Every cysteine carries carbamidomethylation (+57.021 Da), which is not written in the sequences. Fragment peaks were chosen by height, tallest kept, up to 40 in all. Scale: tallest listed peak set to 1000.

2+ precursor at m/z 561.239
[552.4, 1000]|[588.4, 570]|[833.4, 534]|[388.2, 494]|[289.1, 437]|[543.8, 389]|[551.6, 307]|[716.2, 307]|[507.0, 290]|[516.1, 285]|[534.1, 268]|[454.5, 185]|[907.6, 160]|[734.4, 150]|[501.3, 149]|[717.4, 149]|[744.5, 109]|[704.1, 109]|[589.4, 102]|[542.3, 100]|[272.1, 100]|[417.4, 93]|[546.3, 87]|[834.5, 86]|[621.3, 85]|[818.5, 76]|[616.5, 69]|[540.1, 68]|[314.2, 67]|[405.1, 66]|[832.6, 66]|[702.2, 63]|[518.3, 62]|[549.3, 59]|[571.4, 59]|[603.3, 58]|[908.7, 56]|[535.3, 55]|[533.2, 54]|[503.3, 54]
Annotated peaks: no ion series assigned
Peptide call: no reliable match
Precursor neutral mass: 1120.463 Da

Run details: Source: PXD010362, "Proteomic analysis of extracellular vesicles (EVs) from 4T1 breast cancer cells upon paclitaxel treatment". Material from Mus musculus was analysed. Experimental condition: strain: 4T1; material: extracellular vesicles; treatment: paclitaxel; time: 72 h; medium: EV-depleted medium with 5% FBS. Measured on LTQ Orbitrap Elite. Fragment m/z values are accurate only to about 0.5.